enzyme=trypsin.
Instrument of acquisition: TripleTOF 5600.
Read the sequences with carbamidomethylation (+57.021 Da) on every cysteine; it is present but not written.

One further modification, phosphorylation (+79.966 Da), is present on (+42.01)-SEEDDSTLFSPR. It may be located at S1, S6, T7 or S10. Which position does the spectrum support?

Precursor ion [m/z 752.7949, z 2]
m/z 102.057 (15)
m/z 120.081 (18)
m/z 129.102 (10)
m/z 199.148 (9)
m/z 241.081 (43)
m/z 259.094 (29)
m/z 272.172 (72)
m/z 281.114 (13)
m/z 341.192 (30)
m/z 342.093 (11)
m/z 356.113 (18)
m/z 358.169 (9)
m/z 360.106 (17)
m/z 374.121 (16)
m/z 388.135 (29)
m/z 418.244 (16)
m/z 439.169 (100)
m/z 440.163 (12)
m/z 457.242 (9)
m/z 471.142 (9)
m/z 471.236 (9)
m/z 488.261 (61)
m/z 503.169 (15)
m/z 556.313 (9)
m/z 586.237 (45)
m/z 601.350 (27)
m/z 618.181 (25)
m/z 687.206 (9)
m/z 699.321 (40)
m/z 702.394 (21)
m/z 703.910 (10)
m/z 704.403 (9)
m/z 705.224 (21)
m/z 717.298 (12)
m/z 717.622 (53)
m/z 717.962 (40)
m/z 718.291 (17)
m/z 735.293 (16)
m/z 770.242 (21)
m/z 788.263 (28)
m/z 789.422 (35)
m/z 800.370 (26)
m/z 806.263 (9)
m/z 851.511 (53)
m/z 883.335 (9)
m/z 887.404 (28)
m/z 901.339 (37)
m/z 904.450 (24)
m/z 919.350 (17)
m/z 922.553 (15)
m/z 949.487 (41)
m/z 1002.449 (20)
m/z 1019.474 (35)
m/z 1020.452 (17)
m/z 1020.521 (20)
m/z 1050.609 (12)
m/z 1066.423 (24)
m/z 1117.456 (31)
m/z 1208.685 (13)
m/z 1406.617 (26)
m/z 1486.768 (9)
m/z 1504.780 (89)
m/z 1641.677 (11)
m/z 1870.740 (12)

Placement on S10 fits y3 at 439.169, y4 at 586.237 and y5 at 699.321; placement on T7 does not. A modification at S10 accounts for y3 at 439.169, y4 at 586.237 and y5 at 699.321, whereas one at S6 does not. The fragment evidence, y3 at 439.169, y4 at 586.237 and y5 at 699.321, agrees with S10 but not with S1. It sits on S10: (+42.01)-SEEDDSTLFS(+79.97)PR.

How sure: 0.99
Ion assignments:
y2 272.172
y3 439.169
y4 586.237
y5 699.321
y6 800.370
y7 887.404
y9 1117.456
b2 259.094
b3 388.135
b4 503.169
b5 618.181
b6 705.224
b7 806.263
b8 919.350
b9 1066.423
y3-H3PO4 341.192
y4-H3PO4 488.261
y5-H3PO4 601.350
y6-H3PO4 702.394
y7-H3PO4 789.422
y8-H3PO4 904.450
y9-H3PO4 1019.474
b2-H2O 241.081
b6-H2O 687.206
b7-H2O 788.263
b8-H2O 901.339
a1 102.057
internal-EDD-H2O 342.093
internal-EDD 360.106
internal-EED 374.121
Imm-F 120.081